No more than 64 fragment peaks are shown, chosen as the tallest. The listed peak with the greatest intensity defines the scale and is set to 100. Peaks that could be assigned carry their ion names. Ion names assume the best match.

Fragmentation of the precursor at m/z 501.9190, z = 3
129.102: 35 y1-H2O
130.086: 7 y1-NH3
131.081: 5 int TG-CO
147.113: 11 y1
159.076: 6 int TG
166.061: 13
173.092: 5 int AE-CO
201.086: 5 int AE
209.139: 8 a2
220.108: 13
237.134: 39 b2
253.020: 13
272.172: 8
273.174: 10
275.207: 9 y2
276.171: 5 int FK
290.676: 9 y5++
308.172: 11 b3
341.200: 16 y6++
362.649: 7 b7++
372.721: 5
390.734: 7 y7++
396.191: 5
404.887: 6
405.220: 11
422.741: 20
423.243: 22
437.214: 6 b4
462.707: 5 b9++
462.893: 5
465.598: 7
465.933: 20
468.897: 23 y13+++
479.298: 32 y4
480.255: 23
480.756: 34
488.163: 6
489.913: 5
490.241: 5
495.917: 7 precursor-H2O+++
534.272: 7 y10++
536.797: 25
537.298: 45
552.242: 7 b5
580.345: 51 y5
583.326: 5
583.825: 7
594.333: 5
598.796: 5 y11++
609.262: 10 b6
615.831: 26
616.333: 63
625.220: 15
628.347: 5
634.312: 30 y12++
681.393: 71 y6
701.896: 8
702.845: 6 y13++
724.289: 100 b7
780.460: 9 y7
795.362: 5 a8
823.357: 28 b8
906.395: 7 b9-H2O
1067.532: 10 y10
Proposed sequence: VHAEDGDVTTGFKK
Reliability: confident
Runners-up: none close
Elemental formula: C65H102N18O23 | Monoisotopic mass: 1502.7365 Da | Share of listed intensity explained: 58% | Cleavages seen: 12 of 13 | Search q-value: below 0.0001 | Measured neutral mass: 1502.735 Da | Order not shown by the fragments: G11-F12

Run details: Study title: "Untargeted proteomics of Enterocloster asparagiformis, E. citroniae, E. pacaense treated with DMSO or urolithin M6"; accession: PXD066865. Sample conditions: material: cell lysate; treatment: vehicle (DMSO); time: 4 h. enzyme=trypsin. Instrument | Orbitrap Fusion.